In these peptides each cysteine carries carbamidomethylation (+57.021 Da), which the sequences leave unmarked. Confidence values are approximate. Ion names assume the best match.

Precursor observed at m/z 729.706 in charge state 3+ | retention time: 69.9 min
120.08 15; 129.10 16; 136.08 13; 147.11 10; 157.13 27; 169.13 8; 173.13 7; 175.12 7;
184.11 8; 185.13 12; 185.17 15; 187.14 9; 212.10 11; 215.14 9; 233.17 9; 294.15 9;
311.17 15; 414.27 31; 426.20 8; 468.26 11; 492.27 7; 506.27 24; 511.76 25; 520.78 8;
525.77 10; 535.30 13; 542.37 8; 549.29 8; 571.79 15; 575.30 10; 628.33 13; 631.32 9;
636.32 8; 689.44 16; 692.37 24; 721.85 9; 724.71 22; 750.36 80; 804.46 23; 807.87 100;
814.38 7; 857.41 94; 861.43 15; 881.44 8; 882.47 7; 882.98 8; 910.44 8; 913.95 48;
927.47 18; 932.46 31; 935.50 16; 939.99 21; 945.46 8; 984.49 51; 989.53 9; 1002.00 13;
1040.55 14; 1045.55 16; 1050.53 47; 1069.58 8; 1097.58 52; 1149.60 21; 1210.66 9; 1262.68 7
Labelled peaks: none
Putative peptide: no confident match
Measured neutral mass: 2186.096 Da

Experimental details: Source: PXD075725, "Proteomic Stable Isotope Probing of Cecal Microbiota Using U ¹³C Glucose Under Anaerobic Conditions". The sample: organism: mouse cecal microbiota; treatment: 100% U-13C glucose labelling; medium: deoxygenated M9 medium with 0.3 g/L sodium thioglycolate; setting: anaerobic incubation. Digestion enzyme: trypsin. Fragment spectra were generated by HCD and measured on Orbitrap Fusion Lumos.